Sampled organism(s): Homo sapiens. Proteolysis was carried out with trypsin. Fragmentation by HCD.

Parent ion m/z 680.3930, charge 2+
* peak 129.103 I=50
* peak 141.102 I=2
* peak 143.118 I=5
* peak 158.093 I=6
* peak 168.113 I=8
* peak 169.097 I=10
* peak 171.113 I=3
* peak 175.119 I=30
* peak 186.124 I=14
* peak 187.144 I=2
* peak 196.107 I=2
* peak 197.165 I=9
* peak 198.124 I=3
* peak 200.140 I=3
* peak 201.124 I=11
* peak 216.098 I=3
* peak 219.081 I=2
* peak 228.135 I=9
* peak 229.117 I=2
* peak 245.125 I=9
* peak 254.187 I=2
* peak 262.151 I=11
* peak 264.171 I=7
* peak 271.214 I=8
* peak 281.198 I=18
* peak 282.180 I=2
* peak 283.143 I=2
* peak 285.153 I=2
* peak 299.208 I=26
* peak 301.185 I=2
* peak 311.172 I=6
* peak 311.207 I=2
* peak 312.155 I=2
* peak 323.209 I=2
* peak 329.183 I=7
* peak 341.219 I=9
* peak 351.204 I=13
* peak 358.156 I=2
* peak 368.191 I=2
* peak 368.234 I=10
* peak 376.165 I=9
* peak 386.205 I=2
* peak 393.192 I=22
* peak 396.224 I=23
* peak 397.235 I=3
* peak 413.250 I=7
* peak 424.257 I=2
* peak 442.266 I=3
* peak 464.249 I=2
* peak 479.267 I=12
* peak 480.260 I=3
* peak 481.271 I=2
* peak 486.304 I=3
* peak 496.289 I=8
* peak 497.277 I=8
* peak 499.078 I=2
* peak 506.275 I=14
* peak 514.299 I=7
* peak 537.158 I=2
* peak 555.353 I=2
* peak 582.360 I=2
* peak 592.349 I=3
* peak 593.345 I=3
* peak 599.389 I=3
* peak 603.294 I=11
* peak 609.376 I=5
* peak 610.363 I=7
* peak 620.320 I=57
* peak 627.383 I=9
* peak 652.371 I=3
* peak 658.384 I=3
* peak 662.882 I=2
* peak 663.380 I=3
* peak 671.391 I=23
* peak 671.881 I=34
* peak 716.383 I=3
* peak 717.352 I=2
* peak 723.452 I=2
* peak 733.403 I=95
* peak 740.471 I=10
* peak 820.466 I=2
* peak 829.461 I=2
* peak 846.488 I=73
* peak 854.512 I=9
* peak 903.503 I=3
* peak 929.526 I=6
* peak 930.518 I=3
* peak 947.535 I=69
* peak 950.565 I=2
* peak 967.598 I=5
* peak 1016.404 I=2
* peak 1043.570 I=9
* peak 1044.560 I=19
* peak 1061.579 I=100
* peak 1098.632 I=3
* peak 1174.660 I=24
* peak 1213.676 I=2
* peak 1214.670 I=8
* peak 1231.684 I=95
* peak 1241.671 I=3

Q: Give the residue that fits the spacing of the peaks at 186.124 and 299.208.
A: They sit 113.084 apart, and that matches leucine or isoleucine (L/I) (residue mass 113.084).

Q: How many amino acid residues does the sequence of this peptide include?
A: It contains 12 residues.

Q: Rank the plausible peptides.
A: KGINTLINIMSR [secure]

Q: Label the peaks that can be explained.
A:
1061.579,y9
733.403,y6
1231.684,y11
846.488,y7
947.535,y8
620.320,y5
671.881,precursor-NH3++
175.119,y1
299.208,b3
1174.660,y10
671.391,precursor-H2O++
396.224,b4-NH3
393.192,y3
1044.560,y9-NH3
281.198,b3-H2O
506.275,y4
186.124,b2
603.294,y5-NH3
262.151,y2
740.471,b7
169.097,b2-NH3
341.219,internal-LIN
228.135,internal-IN
1043.570,y9-H2O
854.512,b8
376.165,y3-NH3
245.125,y2-NH3
627.383,b6
496.289,b5-H2O
168.113,b2-H2O
271.214,a3
497.277,b5-NH3
610.363,b6-NH3
413.250,b4
514.299,b5
329.183,internal-INT
929.526,y8-H2O
311.172,internal-INT-H2O
158.093,y1-NH3
967.598,b9
143.118,internal-GI-CO
609.376,b6-H2O
599.389,a6
200.140,internal-IN-CO
930.518,y8-NH3
1098.632,b10
716.383,y6-NH3
442.266,internal-INTL
216.098,internal-NT
171.113,internal-GI
486.304,a5
1213.676,y11-H2O
950.565,b9-NH3
219.081,internal-MS
386.205,internal-GINT
829.461,y7-NH3
282.180,b3-NH3

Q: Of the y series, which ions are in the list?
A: y1, y2, y3, y4, y5, y6, y7, y8, y9, y10 and y11.

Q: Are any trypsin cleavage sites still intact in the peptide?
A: The count is 1, after K1.